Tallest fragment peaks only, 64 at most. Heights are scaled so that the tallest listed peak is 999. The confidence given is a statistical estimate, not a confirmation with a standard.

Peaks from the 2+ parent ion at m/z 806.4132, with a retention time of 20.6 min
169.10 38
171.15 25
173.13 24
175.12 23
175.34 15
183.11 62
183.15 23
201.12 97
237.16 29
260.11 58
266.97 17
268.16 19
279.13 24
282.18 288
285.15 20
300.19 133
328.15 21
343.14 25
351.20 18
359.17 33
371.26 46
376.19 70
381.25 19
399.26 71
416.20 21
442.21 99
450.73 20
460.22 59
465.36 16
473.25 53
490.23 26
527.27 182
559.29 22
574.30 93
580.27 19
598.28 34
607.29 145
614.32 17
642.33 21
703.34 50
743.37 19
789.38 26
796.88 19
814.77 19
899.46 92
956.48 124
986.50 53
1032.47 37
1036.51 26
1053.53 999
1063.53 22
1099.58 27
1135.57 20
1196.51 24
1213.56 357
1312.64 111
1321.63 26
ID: VTVVC(+57.02)PGPVETPNSR (0.99)
Precursor mass error: +2.0 ppm
Share of listed intensity explained: 79%
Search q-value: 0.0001
Measured neutral mass: 1610.812 Da
Residues the ladder does not order: V1-T2, P8-V9, P12-S14
Explained peaks:
175.12 → y1+
473.25 → y4+
574.30 → y5+
703.34 → y6+
899.46 → y8+
956.48 → y9+
1053.53 → y10+
527.27 → y10++
1213.56 → y11+
607.29 → y11++
1312.64 → y12+
201.12 → b2+
300.19 → b3+
399.26 → b4+
559.29 → b5+
1036.51 → y10-NH3+
598.28 → y11-H2O++
183.11 → b2-H2O+
282.18 → b3-H2O+
381.25 → b4-H2O+
173.13 → a2+
371.26 → a4+
260.11 → internal VC(+57.02)
351.20 → internal PGPV
359.17 → internal VVC(+57.02)
460.22 → internal TVVC(+57.02)

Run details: The sample analysed here came from Nicotiana benthamiana. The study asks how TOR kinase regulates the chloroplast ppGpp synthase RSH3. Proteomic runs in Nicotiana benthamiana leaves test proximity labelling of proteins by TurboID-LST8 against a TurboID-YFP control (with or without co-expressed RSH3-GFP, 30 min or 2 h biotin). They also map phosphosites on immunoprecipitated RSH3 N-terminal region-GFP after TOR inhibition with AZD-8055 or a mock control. Sample conditions: material: leaf; treatment: biotin labelling; extract: streptavidin enrichment of biotinylated proteins. Digestion protease: trypsin. Instrument: Q Exactive; fragmentation: HCD.